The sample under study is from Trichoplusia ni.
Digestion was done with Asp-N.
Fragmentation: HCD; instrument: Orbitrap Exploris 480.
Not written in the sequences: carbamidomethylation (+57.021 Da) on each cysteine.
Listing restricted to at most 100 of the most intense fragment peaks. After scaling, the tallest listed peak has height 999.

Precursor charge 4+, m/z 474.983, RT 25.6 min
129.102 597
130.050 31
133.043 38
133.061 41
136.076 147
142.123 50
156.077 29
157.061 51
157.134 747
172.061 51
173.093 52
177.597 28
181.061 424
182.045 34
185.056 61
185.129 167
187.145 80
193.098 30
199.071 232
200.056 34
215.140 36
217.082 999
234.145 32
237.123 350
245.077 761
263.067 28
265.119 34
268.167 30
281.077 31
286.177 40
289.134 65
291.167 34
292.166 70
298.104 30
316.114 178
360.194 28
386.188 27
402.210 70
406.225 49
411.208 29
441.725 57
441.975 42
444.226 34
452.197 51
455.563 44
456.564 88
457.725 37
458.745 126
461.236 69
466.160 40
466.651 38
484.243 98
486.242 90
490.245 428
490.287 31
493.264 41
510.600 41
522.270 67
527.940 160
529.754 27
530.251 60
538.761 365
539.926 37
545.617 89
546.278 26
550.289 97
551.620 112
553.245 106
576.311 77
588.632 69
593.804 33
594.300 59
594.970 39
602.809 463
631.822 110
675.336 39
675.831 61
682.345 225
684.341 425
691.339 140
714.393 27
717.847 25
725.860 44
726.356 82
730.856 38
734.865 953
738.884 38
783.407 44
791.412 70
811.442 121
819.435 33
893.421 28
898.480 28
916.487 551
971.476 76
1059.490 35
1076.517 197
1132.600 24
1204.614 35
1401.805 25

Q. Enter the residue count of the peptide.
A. 16 residues.

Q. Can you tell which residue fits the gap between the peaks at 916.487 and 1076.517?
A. It works out to 160.030, which fits cysteine (C) with carbamidomethylation (residue mass 160.031).

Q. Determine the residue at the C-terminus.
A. S (serine).

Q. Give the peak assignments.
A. y2 +KS 234.145; y3 +G 291.167; y5 +RE 576.311; y6 +D 691.339; y7 +K 819.435; y8 +P 916.487; y8++ 458.745; y9 +C 1076.517; y9++ 538.761; y10 +K 1204.614; y10++ 602.809; y10+++ 402.210; y11++ +Y 684.341; y11+++ 456.564; y12++ +T 734.865; y12+++ 490.245; y13++ +I 791.412; y13+++ 527.940; y14+++ +A 551.620; b2 +DE 245.077; b3 +A 316.114; b5 +IT 530.251; b7++ +YK 411.208; y8-H2O 898.480; y9-NH3 1059.490; y9-H2O++ 529.754; y10-H2O++ 593.804; y10-NH3++ 594.300; y11-H2O++ 675.336; y11-NH3++ 675.831; y12-H2O++ 725.860; y12-NH3++ 726.356; b3-H2O 298.104; a2 217.082; int. AI-CO 157.134; int. AI 185.129; int. IT-CO 187.145; int. IT 215.140; int. TY-CO 237.123; int. TY 265.119; int. AIT-H2O 268.167; int. AIT 286.177; int. KC 289.134; int. YK 292.166; int. KCP 386.188; int. YKC 452.197; int. TYKC 553.245; immonium C(cam) 133.043; immonium Y 136.076

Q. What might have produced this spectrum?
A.
1. DEAITYKCPKDREGKS: 99%

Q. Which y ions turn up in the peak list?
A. y2, y3, y5, y6, y7, y8, y9, y10, y11, y12, y13 and y14.

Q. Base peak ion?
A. m/z 217.082 is identified as a2, representing the first 2 residues (DE), charge 1+, minus CO.

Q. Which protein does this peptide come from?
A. Uncharacterized protein LOC113496765 (LOC113496765, A0A7E5VU75), residues 72 to 87 (shared; other genes: 1).